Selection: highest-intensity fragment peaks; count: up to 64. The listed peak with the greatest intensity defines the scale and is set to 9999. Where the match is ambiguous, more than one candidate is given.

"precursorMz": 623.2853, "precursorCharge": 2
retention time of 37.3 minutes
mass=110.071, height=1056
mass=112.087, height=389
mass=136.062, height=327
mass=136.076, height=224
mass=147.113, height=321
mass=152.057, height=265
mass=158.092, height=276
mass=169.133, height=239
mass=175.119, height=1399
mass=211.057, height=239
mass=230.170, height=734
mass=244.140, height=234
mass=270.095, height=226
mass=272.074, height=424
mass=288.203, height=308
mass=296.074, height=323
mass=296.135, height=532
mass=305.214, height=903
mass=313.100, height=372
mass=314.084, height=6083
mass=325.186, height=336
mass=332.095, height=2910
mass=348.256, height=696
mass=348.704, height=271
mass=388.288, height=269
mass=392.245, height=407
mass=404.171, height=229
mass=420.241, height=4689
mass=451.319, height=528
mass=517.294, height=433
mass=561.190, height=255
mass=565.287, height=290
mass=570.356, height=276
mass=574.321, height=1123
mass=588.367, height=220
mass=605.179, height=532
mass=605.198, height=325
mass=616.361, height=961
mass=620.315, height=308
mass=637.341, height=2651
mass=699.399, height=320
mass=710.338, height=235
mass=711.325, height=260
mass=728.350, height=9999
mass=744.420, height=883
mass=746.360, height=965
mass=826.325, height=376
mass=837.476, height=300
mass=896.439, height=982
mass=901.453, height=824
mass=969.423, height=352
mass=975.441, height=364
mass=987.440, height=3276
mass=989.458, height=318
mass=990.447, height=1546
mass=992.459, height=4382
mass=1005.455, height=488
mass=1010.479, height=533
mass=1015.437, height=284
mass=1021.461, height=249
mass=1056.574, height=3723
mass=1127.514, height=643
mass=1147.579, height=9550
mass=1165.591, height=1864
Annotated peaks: y6-H3PO4+ = 728.35 | b1+ = 420.24 | y1+ = 175.12 | b3+ = 616.36 | whole tag = 305.21 | b4+ = 744.42 | b2+ = 517.29 | a1+ = 392.25 | immonium R-NH3 = 112.09 | y6+ = 826.33 | int. PVQ = 325.19 | y1-NH3+ = 158.09 | y2-H3PO4+ = 244.14 | y3-H3PO4+ = 404.17 | a3+ = 588.37
First choice: [TMTpro]-DPVQC[Carbamidomethyl]S[Phospho]R - secure, 99%
PTMs: a TMTpro tag on the N-terminus, carbamidomethylation on C5 and phosphorylation on S6
Molecular formula: C41[13C]7H82N13[15N]2O19PS
Calculated mass: 1244.5545 Da
Intensity explained: 29%
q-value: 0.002
Taxon: Rattus norvegicus
Observed mass: 1244.556 Da
Residues whose order the peaks leave open: C5-S6

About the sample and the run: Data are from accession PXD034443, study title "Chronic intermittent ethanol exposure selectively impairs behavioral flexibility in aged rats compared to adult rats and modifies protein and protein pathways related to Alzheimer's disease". Organism(s): Rattus norvegicus. Sample conditions: material: hippocampus; time: aged (70 weeks old at start); extract: phosphopeptide enrichment; tmt mix: ethanol gavage and water gavage rats; fraction: 11. Protein cleavage by trypsin. Acquired on Q Exactive HF.